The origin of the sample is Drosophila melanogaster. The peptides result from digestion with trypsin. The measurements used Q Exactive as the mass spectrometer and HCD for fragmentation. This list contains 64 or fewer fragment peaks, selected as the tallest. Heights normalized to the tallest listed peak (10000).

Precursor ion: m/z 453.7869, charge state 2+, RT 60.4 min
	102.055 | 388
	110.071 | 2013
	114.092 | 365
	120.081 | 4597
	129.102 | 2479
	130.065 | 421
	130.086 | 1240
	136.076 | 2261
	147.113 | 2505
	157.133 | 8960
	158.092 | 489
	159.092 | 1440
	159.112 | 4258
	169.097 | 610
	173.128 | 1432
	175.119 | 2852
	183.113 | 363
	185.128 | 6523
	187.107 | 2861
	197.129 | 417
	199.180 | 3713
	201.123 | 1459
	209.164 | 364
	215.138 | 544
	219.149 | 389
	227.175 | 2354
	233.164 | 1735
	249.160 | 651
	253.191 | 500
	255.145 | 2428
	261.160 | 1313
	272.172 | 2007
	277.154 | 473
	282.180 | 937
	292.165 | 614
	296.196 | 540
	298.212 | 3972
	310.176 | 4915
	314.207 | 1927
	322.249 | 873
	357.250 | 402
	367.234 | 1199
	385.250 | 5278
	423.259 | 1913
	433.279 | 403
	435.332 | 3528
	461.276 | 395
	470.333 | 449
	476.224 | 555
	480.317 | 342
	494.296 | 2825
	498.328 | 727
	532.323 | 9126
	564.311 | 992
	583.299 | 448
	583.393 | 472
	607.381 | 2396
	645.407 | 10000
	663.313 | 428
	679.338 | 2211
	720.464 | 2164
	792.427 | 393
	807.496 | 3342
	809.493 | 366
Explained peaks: y1 147.113 | y2 310.176 | y3 423.259 | y4 494.296 | y5 607.381 | y6 720.464 | y7 807.496 | b2 187.107 | y1-H2O 129.102 | y1-NH3 130.086 | y2-H2O 292.165 | b2-H2O 169.097 | b3-H2O 282.180 | a2 159.112 | int. SLL-H2O 296.196 | int. LLA 298.212 | int. SLL 314.207 | int. LALY 461.276 | immonium Y 136.076
Candidates, best first:
- VSLLALYK (99%)
Elemental formula: C44H75N9O11
Mass error: +0.7 ppm
Matched intensity: 33%
Organism: Drosophila melanogaster
Cleavage: one end was not made by the enzyme
Order not shown by the fragments: none